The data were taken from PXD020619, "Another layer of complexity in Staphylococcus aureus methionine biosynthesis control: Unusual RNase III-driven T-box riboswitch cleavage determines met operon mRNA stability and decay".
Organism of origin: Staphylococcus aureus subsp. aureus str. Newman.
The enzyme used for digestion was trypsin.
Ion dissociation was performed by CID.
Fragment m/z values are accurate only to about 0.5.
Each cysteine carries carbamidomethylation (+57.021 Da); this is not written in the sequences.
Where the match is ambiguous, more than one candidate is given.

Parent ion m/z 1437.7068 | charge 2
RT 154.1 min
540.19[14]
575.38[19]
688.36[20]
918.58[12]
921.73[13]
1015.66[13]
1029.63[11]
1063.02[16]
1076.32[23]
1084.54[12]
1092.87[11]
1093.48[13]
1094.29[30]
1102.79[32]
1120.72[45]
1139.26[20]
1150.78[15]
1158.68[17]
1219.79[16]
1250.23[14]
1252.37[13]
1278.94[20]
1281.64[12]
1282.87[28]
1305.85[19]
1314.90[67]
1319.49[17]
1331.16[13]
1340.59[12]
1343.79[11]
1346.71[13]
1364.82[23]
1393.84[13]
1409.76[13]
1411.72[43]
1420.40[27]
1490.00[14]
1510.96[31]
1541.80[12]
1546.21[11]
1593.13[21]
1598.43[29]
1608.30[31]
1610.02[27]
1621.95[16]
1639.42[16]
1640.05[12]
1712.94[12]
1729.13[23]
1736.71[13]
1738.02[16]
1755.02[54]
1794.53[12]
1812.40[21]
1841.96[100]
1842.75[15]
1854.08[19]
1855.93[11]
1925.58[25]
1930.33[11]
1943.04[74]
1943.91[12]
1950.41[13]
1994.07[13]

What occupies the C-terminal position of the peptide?
Asparagine, written N.

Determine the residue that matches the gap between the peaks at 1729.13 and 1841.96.
The gap is 112.83, which matches leucine or isoleucine (L/I), residue mass 113.08.

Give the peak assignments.
y5 or b5-H2O at 575.38 | y6 at 688.36 | b16^2 at 921.73 | y9-H2O at 1015.66 | a10 at 1092.87 | b19^2 at 1094.29 | b10-H2O at 1102.79 | b10 at 1120.72 | b20^2 at 1150.78 | y11 at 1282.87 | b23^2 at 1314.90 | y23^2 at 1343.79 | b12-H2O at 1346.71 | b12 at 1364.82 | y12-H2O at 1393.84 | y12 at 1411.72 | y13 at 1510.96 | y14-H2O at 1621.95 | y14 at 1640.05 | b15 at 1729.13 | y15-NH3 at 1738.02 | y15 at 1755.02 | b16 at 1841.96 | y16 at 1854.08 | b17 at 1943.04 | b17 isotope at 1943.91

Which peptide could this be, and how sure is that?
  STIQYISDLVDEVEK(+8.01)LTDEIEQANN 0.99